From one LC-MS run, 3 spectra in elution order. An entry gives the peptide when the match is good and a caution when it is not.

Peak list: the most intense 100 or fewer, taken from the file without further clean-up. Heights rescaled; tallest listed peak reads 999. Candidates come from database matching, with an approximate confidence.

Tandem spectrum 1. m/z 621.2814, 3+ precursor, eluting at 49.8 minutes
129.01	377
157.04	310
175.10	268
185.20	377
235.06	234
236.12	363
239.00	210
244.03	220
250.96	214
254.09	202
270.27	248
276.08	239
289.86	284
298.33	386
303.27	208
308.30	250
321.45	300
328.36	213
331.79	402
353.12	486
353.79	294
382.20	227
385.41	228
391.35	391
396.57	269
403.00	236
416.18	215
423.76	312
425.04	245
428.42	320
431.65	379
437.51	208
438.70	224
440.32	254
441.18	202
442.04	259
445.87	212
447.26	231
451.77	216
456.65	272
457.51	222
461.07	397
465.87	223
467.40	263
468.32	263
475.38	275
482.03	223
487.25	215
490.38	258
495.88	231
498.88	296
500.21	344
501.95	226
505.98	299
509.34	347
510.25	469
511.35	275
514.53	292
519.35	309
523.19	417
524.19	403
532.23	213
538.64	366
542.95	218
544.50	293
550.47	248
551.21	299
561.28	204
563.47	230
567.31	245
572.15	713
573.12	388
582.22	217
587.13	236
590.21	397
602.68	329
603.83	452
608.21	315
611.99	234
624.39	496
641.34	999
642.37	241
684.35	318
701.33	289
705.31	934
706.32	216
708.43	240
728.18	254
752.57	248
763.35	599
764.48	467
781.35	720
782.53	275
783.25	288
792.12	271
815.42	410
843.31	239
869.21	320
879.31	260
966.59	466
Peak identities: 175.10 = y1, 303.27 = y2, 461.07 = y4, 608.21 = y5, 705.31 = y6, 879.31 = y8, 966.59 = y9, 532.23 = y10^2, 270.27 = b2, 157.04 = y1-H2O, 129.01 = a1, 701.33 = b13^2 or b7-H3PO4, 706.32 = y6 isotope
Peptide call: RLSTS[Phospho]SSPSSSPM[Oxidation]SAQR - 30%; else RLSTSSS[Phospho]PSSSPM[Oxidation]SAQR - 20%; else RLS[Phospho]TSSSPSSSPM[Oxidation]SAQR - 20%; else RLSTSS[Phospho]SPSSSPM[Oxidation]SAQR - 20%
The site of the modification is ambiguous.

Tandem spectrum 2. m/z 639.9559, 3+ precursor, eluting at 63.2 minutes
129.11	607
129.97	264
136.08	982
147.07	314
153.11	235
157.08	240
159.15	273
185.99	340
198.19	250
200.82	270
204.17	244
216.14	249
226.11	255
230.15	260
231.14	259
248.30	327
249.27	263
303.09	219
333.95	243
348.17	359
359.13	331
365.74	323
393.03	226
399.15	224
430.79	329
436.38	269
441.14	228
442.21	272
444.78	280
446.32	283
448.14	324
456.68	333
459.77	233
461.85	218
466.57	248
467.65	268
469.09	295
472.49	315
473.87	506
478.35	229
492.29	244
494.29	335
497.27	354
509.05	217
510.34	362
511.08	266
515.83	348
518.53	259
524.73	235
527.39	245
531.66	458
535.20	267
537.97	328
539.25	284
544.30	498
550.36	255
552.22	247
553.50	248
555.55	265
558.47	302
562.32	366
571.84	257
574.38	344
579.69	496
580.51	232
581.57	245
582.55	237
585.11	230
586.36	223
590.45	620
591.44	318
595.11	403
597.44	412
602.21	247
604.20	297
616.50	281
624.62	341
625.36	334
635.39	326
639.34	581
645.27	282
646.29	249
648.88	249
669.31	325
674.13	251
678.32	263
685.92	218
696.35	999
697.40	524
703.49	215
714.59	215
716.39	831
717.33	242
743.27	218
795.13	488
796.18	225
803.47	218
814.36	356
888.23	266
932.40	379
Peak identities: 494.29 = y4, 625.36 = y5, 696.35 = y6, 795.13 = y7, 932.40 = y8, 579.69 = y10^2, 597.44 = y15^3, 216.14 = b2, 562.32 = b9^2, 157.08 = y1-H2O, 198.19 = b2-H2O, 448.14 = b4-H3PO4, 535.20 = b5-H3PO4, 743.27 = b6-H2O, 444.78 = b8-H3PO4^2, 136.08 = immonium Y, 697.40 = y6 isotope, 796.18 = y7 isotope
Peptide call: KSS[Phospho]YSQPQHVAMMTSR - 55%; else KSSYS[Phospho]QPQHVAMMTSR - 25%; else KS[Phospho]SYSQPQHVAMMTSR - 10%; else KSSY[Phospho]SQPQHVAMMTSR - 5%
The site of the modification is ambiguous.

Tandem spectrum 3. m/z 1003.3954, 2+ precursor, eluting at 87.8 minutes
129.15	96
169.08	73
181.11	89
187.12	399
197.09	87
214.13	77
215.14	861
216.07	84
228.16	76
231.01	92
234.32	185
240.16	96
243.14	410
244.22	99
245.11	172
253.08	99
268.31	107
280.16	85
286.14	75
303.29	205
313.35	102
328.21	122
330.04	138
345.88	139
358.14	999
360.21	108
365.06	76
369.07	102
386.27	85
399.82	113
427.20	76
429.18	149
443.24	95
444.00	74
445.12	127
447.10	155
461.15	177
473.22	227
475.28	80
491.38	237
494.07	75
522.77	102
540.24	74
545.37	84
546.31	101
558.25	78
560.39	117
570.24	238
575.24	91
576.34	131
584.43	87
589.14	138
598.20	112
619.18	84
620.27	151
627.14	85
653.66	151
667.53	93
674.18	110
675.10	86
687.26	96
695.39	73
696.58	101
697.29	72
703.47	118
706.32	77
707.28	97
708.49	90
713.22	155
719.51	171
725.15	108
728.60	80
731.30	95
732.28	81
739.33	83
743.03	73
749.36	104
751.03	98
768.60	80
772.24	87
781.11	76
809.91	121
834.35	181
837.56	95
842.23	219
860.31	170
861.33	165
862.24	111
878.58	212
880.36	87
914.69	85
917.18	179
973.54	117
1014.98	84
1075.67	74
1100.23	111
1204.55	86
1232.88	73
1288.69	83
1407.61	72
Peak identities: 234.32 = y2, 589.14 = y5, 545.37 = y9^2, 1204.55 = y10, 243.14 = b2, 358.14 = b3, 687.26 = b6, 917.18 = b8, 1288.69 = b11, 129.15 = y1-H2O, 303.29 = y3-H3PO4, 491.38 = y5-H3PO4, 620.27 = y6-H3PO4, 749.36 = y7-H3PO4, 215.14 = a2, 330.04 = a3, 429.18 = a4
Peptide call: LEDVDDDDIEEESTS[Phospho]SK - 70%; else LEDVDDDDIEEESTSS[Phospho]K - 10%; else LEDVDDDDIEEES[Phospho]TSSK - 10%; else LEDVDDDDIEEEST[Phospho]SSK - 5%
The site of the modification is ambiguous.

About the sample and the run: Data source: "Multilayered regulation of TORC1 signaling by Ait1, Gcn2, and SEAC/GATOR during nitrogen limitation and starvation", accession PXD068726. The biological material was derived from Saccharomyces cerevisiae. Proteins reduced/alkylated (TCEP, iodoacetamide), digested with LysC then trypsin, C18 desalted, phosphopeptides enriched with Ti(IV)-IMAC (flow-through kept for total protein); label-free LC-MS/MS on Orbitrap Fusion Lumos. Peptides were produced with trypsin as the protease. The instrument was Orbitrap Fusion Lumos. Low-resolution MS/MS; allow 0.5 m/z on fragment masses.